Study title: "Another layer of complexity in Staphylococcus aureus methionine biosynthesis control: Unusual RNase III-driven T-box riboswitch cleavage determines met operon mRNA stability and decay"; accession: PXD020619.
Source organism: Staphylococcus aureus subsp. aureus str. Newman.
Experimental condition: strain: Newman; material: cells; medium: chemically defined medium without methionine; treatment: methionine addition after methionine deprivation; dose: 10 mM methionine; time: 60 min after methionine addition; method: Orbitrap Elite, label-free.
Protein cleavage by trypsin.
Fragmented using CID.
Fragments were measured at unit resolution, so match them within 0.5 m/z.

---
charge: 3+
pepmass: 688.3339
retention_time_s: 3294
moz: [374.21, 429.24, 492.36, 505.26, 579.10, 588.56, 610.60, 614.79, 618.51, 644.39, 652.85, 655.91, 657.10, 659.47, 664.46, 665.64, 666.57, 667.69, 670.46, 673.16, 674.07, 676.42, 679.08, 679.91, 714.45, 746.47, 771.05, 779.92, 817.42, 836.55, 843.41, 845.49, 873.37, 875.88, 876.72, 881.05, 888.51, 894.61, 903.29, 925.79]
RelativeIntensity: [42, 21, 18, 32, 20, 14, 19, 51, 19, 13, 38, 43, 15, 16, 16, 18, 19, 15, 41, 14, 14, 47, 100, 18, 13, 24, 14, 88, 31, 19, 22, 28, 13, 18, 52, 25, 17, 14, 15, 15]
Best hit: [+57.0215]-LSNGNTAGATGSSAAQIMAQR [0.70]; else another sequence or form [0.30]
Observed mass: 2061.980 Da
Fragment annotation: {"374.21": "y3", "429.24": "b4", "492.36": "b11-H2O²⁺", "505.26": "y4", "588.56": "b13²⁺", "614.79": "b14-H2O²⁺", "644.39": "b6", "659.47": "b15²⁺", "714.45": "b16-H2O²⁺", "746.47": "y6", "771.05": "b17-H2O²⁺", "779.92": "b17²⁺", "817.42": "y7", "836.55": "b18-H2O²⁺", "843.41": "b9", "845.49": "b18²⁺", "881.05": "b19²⁺", "888.51": "y8", "894.61": "y19-H2O²⁺", "903.29": "y19²⁺"}